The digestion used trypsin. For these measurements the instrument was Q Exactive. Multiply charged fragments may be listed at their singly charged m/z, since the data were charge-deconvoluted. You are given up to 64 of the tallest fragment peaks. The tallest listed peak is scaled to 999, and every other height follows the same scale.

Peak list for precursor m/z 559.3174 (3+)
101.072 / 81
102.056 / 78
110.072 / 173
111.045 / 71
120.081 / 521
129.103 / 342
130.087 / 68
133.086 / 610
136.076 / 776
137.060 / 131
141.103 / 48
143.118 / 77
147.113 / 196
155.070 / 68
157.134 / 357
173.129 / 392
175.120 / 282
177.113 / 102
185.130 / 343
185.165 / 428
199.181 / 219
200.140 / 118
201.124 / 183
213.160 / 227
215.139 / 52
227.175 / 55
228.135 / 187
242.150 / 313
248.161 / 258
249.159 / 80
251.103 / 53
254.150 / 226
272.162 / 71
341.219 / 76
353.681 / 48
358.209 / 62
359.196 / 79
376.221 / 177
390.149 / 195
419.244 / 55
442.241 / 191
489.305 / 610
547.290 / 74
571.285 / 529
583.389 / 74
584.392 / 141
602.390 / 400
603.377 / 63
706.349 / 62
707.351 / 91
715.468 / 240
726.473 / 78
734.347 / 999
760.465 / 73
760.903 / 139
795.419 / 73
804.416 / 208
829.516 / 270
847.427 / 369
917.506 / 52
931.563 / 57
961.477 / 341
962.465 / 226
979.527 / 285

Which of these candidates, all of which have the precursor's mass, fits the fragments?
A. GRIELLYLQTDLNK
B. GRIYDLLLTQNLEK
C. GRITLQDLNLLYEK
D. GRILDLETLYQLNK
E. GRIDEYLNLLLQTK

GRIDEYLNLLLQTK, option E.

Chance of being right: 99%
Peaks accounted for:
* 101.072 = immonium Q
* 102.056 = immonium E
* 129.103 = y1-H2O+
* 130.087 = y1-NH3+
* 136.076 = immonium Y
* 147.113 = y1+
* 199.181 = internal LL-CO
* 200.140 = internal LN-CO
* 227.175 = internal LL
* 228.135 = internal LN
* 242.150 = internal LQ
* 248.161 = y2+
* 341.219 = internal LNL
* 358.209 = y3-H2O+
* 359.196 = y3-NH3+
* 376.221 = y3+
* 442.241 = b4+
* 489.305 = y4+
* 571.285 = b5+
* 602.390 = y5+
* 706.349 = a6+
* 715.468 = y6+
* 734.347 = b6+
* 829.516 = y7+
* 847.427 = b7+
* 961.477 = b8+